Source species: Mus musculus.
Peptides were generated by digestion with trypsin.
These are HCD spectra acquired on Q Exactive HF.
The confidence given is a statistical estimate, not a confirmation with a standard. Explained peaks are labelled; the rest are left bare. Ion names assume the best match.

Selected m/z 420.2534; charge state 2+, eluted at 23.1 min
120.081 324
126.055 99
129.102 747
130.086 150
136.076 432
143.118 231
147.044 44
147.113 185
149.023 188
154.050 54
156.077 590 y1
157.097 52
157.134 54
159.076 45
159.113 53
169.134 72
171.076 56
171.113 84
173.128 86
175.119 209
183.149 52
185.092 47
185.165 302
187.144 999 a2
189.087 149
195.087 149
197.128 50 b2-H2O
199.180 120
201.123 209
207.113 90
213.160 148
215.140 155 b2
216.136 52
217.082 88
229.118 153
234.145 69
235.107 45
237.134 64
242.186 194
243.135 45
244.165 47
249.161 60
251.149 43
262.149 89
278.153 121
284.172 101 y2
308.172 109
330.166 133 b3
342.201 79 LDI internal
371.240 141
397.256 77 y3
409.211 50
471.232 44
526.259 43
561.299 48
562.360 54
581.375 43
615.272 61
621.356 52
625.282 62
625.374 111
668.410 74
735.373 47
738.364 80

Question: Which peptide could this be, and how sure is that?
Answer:
* TLDILKH [fairly confident]

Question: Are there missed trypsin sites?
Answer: After K6; 1 in total.

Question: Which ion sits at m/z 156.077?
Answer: m/z 156.077, ion y1, the last residue (H), charge 1+.

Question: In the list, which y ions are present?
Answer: y1, y2 and y3.

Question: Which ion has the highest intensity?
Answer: The peak at m/z 187.144 is a2: the first 2 residues (TL), charge 1+, minus CO.